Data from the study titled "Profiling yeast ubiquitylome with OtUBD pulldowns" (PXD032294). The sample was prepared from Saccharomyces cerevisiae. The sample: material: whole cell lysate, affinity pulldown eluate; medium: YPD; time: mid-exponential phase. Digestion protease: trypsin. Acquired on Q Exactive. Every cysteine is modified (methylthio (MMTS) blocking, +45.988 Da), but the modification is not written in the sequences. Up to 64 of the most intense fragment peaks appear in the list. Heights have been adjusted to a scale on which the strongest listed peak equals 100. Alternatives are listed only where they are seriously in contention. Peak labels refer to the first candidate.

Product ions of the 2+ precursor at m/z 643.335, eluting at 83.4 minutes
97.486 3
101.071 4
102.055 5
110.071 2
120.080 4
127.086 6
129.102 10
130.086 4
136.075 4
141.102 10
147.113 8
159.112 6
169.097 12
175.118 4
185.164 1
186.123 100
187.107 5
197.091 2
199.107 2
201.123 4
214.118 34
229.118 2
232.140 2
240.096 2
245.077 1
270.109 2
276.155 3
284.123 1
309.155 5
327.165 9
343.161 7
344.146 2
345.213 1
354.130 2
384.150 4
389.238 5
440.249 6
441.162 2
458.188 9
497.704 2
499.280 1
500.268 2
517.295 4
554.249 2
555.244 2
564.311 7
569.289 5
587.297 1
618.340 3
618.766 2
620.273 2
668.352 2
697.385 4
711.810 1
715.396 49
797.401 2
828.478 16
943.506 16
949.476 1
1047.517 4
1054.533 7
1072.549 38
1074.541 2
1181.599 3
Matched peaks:
147.113: y1 +K
276.155: y2 +E
389.238: y3 +L
517.295: y4 +Q
618.340: y5 +T
715.396: y6 +P
828.478: y7 +L
943.506: y8 +D
1072.549: y9 +E
214.118: b2 +NV
343.161: b3 +E
458.188: b4 +D
129.102: y1-H2O
130.086: y1-NH3
500.268: y4-NH3
697.385: y6-H2O
1054.533: y9-H2O
197.091: b2-NH3
441.162: b4-NH3
554.249: b5-NH3
186.123: a2
199.107: internal PT
201.123: internal VE-CO
229.118: internal VE
245.077: internal ED
309.155: internal PTQ-H2O
327.165: internal PTQ
344.146: internal VED
440.249: internal LPTQ
569.289: internal PTQLE
101.071: imm. Q
102.055: imm. E
Possible peptides:
- NVEDLPTQLEK (99%)
Molecular formula: C55H92N14O21
Monoisotopic mass: 1284.6561 Da
Protein match: Eisosome protein 1 (EIS1, Q05050)
Organism: Saccharomyces cerevisiae
Measured neutral mass: 1284.655 Da